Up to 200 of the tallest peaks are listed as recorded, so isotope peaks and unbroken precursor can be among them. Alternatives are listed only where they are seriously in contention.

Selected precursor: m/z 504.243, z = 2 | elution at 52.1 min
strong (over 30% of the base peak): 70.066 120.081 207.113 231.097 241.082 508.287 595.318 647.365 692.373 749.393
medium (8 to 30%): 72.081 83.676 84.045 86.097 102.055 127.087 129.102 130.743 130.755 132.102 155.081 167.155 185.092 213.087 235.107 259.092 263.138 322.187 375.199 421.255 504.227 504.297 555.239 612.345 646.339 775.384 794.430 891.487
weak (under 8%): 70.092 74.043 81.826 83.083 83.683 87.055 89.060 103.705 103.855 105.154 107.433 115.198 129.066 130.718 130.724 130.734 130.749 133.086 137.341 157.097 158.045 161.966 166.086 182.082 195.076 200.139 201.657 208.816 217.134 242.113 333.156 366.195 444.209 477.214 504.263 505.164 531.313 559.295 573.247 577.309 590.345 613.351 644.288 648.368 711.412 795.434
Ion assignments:
y1 +F 166.086
y2 +R 322.187
y3 +V 421.255
y4 +S 508.287
y5 +S 595.318
y6 +P 692.373
y7 +G 749.393
y7^2 375.199
b2 +EE 259.092
y5-H2O 577.309
y7-H2O^2 366.195
b2-H2O 241.082
a1 102.055
a2 231.097
internal GP-CO 127.087
internal GP 155.081
internal PS-CO 157.097
internal PS 185.092
internal GPS 242.113
imm. P 70.066
imm. V 72.081
imm. E-H2O 84.045
imm. F 120.081
Candidate: EEGPSSVRF
P(correct): 99%
Elemental formula: C43H66N12O16
Protein's organism: Homo sapiens
Neutral mass: 1006.471 Da
Stretches of unproven order: none

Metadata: The biological source of the sample is Homo sapiens. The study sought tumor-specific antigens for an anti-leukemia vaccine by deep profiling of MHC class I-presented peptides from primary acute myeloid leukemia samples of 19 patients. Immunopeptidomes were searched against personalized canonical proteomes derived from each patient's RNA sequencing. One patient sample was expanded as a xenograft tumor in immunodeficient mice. Data were acquired on peptides that had not been treated with a protease. Tandem mass spectra were obtained on Q Exactive HF.